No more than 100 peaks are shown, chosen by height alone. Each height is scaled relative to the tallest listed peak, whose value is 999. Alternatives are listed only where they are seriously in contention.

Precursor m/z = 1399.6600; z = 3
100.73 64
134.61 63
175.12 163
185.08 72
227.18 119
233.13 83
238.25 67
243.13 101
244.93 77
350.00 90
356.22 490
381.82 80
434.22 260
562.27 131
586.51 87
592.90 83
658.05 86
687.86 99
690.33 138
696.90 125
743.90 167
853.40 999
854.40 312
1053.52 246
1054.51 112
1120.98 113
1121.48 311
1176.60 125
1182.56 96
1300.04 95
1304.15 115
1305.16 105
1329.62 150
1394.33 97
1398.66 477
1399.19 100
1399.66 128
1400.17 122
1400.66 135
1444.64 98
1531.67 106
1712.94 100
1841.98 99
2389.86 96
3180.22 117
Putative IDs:
1. IELLGSYDPQ(deam)KQLIIEDPYYGNDSDFETVYQQC(cam)VR: tentative
2. IELLGSYDPQKQ(deam)LIIEDPYYGNDSDFETVYQQC(cam)VR: tentative
Protein's organism: Homo sapiens
Annotated peaks (top candidate):
* 175.12 = y1
* 227.18 = LL internal
* 243.13 = b2
* 356.22 = b3
* 434.22 = y3
* 562.27 = y4
* 690.33 = y5
* 743.90 = b13++
* 853.40 = y6
* 854.40 = y6 isotope
* 1053.52 = y8
* 1054.51 = y8 isotope
* 1120.98 = y18++
* 1182.56 = y9
* 1329.62 = y10
* 1399.66 = parent+++
* 1444.64 = y11
* 1531.67 = y12
* 1712.94 = b15
* 1841.98 = b16

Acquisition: The sample comes from Homo sapiens. K562 nuclei, UV-crosslinked (0.4 J/cm2) or not; serial poly(A) capture, RNase digestion; trypsin; direct injection or SAX pH fractions (or SCX for nuclear/cytoplasmic proteomes); nanoLC C18 180 min, Q Exactive Plus, DDA top12. Conditions of this sample: strain: K562; material: cytoplasmic fraction; extract: total protein; method: nanoLC-MS/MS Q Exactive Plus, data-dependent. Digestion: trypsin. Dissociation method: HCD.